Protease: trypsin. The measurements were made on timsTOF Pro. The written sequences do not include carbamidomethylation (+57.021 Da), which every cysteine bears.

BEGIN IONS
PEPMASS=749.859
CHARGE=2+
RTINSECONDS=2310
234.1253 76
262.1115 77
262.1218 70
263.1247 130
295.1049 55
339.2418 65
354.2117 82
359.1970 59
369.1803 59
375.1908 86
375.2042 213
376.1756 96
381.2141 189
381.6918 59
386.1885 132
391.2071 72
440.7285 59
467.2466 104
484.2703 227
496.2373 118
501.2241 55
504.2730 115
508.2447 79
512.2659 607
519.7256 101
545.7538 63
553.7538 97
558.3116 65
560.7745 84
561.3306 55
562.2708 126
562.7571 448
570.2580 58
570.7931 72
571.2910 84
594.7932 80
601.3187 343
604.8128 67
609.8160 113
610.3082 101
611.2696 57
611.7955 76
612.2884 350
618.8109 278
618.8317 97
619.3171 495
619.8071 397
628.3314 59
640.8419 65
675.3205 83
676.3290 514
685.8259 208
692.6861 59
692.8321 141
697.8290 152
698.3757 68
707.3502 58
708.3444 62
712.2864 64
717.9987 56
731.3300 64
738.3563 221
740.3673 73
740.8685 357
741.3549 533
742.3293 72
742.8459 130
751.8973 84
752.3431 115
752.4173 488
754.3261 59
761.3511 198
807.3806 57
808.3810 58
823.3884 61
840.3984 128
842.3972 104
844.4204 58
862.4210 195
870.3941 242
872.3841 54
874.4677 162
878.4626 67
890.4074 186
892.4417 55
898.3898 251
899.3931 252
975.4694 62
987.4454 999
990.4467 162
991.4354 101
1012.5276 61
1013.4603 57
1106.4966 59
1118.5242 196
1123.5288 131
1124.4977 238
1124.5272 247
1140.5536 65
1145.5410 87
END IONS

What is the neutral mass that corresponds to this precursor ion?
1497.703 Da, i.e. (m/z − 1.00728) × 2.

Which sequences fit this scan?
{"NFIHPECPRLES": 0.99}

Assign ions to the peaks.
y4+: 504.2730
y5+: 601.3187
y6+: 761.3511
y7+: 890.4074
y8+: 987.4454
y9+: 1124.5272
y9++: 562.7571
y11++: 692.8321
b2+: 262.1218
b3+: 375.2042
b4+: 512.2659
b6+: 738.3563
b7+: 898.3898
y7-H2O+: 872.3841
y9-H2O+: 1106.4966
y9-H2O++: 553.7538
y10-H2O++: 610.3082
a2+: 234.1253
a7+: 870.3941
precursor-H2O++: 740.8685
precursor-NH3++: 741.3549
b7+ M+1: 899.3931

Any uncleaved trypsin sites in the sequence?
Yes: after R9 (1 in all).

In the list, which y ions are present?
y4, y5, y6, y7, y8, y9 and y11.